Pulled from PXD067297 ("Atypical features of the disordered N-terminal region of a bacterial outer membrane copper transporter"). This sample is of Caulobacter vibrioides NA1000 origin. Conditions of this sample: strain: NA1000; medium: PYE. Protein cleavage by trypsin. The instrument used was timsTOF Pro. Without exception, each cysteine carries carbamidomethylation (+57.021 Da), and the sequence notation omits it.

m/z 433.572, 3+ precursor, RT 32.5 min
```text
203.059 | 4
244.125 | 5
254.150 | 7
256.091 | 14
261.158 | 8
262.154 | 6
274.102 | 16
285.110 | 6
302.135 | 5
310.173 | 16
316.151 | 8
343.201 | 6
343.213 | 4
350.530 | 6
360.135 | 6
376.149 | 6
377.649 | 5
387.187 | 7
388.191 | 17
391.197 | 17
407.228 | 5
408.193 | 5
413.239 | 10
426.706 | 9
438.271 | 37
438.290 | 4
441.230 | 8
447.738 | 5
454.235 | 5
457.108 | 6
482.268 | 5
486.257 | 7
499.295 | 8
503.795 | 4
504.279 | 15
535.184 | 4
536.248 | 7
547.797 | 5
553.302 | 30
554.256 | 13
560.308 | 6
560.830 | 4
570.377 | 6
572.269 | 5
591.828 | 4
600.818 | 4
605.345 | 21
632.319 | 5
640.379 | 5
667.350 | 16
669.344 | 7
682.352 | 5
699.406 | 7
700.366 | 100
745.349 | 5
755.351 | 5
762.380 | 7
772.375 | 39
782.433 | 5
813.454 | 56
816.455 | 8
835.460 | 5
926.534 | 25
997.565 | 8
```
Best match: VSDALLFDKYK
P(correct): 99%
Modified residues: none; Molecular formula: C61H95N13O18; Calculated mass: 1297.6918 Da; Protein match: LPS-assembly protein LptD (lptD, A0A0H3CA88); Residues: 347-357; Species: Caulobacter vibrioides; Order not shown by the fragments: V1-D3, Y10-K11
Assignments:
310.173	y2
438.271	y3
553.302	y4
700.366	y5
813.454	y6
407.228	y6²⁺
926.534	y7
997.565	y8
499.295	y8²⁺
302.135	b3
486.257	b5
682.352	y5-H2O
547.797	y9-H2O²⁺
256.091	int SDA-H2O
261.158	int LF
274.102	int SDA
387.187	int SDAL
391.197	int FDK
413.239	int DALL
504.279	int LFDK